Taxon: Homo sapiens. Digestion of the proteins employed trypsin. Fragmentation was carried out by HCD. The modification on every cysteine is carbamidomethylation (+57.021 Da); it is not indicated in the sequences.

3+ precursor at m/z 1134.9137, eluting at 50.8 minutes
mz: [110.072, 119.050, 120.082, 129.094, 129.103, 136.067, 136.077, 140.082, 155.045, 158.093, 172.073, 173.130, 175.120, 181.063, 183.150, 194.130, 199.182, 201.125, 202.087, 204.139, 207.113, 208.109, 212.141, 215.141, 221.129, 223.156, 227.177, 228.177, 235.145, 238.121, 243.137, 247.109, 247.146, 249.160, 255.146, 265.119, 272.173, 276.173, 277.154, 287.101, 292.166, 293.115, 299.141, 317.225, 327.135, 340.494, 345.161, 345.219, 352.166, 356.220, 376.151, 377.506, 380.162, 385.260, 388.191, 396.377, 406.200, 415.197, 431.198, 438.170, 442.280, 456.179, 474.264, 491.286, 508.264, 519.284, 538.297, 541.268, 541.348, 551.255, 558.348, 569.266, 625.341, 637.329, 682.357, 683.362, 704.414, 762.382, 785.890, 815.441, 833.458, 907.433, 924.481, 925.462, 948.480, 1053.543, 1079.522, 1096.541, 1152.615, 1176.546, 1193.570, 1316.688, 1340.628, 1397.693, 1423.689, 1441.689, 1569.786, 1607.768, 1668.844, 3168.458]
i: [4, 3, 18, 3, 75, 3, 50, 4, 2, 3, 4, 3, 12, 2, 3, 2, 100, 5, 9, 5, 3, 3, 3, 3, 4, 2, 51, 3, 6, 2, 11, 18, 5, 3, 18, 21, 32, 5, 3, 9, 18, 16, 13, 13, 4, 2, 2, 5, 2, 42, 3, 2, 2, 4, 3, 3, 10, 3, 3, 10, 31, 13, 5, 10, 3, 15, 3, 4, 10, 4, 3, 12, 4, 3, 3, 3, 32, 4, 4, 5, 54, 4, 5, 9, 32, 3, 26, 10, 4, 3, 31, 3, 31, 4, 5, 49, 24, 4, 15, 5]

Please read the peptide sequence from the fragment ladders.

For the precursor at m/z 1134.9137 in charge state 3+, the neutral mass is 3401.719 Da.

The y series goes from the C-terminus, and its starting value is water plus a proton (19.018):
y1 175.120: +156.102 = R
y2 272.173: +97.053 = P
y3 385.260: +113.087 = L/I
y4 442.280: +57.020 = G
y5 541.348: +99.068 = V
y6 704.414: +163.066 = Y
y7 833.458: +129.044 = E
y8 948.480: +115.022 = D
y9 1079.522: +131.042 = M
y10 1193.570: +114.048 = N
y11 1340.628: +147.058 = F
y12 1441.689: +101.061 = T
y13 1569.786: +128.097 = K
y14 1668.844: +99.058 = V
Gap between the last y ion and the whole peptide (MH+): 1733.88 = residues not identified by this step

b ions in order from the N-terminus, measured from a proton (1.007):
b2 227.177: +226.170 = tentatively L/I + L/I
b3 356.220: +129.043 = E
b4 519.284: +163.064 = Y
b5 682.357: +163.073 = Y
b7 924.481: +242.124 = possibly E + L/I, or K + N
b9 1096.541: +172.060 = possibly D + G

Joining the ladders at b 1096.541 and y 1668.844: 638.35 = residues not identified by this step

Sequence with mass gaps: <gap 226.170>EYY<gap 242.124><gap 172.060><gap 638.35>VKTFNMDEYVGLPR. L is written for L/I.

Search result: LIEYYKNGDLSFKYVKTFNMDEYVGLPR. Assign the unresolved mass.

The gap of 226.170 is LI, calculated 226.168.
The gap of 242.124 is KN, calculated 242.138.
The gap of 172.060 is GD, calculated 172.048.
The gap of 638.35 is LSFKY, calculated 638.343.
Total: 3401.701 Da calculated, 3401.719 Da from the precursor.

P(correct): 99%
Explained peaks:
175.120 y1
272.173 y2
385.260 y3
442.280 y4
541.348 y5
704.414 y6
833.458 y7
948.480 y8
1079.522 y9
1193.570 y10
1340.628 y11
1441.689 y12
1569.786 y13
1668.844 y14
227.177 b2
356.220 b3
519.284 b4
682.357 b5
924.481 b7
1096.541 b9
158.093 y1-NH3
255.146 y2-NH3
815.441 y7-H2O
1176.546 y10-NH3
1423.689 y12-H2O
199.182 a2
491.286 a4
172.073 internal-NG
173.130 internal-LS-CO
201.125 internal-LS
215.141 internal-IE-CO
243.137 internal-IE
265.119 internal-EY-CO
276.173 internal-FK
287.101 internal-NGD
292.166 internal-YK
293.115 internal-EY
299.141 internal-YY-CO
327.135 internal-YY
388.191 internal-IEY-H2O
406.200 internal-IEY
415.197 internal-KNGD
438.170 internal-EYY-H2O
456.179 internal-EYY
569.266 internal-IEYY
120.082 immonium F
136.077 immonium Y